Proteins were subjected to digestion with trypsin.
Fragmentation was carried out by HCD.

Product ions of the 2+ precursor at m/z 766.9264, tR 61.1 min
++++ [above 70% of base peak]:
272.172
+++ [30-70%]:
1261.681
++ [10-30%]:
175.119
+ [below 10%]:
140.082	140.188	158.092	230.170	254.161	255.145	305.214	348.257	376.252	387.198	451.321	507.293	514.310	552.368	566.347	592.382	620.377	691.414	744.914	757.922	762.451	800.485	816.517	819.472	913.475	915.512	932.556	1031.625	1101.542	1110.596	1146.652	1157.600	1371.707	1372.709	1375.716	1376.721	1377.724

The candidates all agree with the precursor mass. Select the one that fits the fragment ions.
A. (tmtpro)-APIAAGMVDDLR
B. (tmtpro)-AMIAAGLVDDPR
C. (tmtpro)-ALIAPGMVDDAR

Candidate B. In terms of matched b and y ions, the counts are 3 for A, 15 for B and 3 for C.

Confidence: 0.99
Ion assignments:
mz,ion
158.09,y1-NH3+
175.12,y1+
254.16,y2-H2O+
255.15,y2-NH3+
272.17,y2+
305.21,whole tag
348.26,a1+
376.25,b1+
387.20,y3+
507.29,b2+
592.38,a3+
620.38,b3+
691.41,b4+
757.92,parent-H2O++
762.45,b5+
819.47,b6+
913.48,y9+
932.56,b7+
1031.63,b8+
1146.65,b9+
1157.60,y11+
1261.68,b10+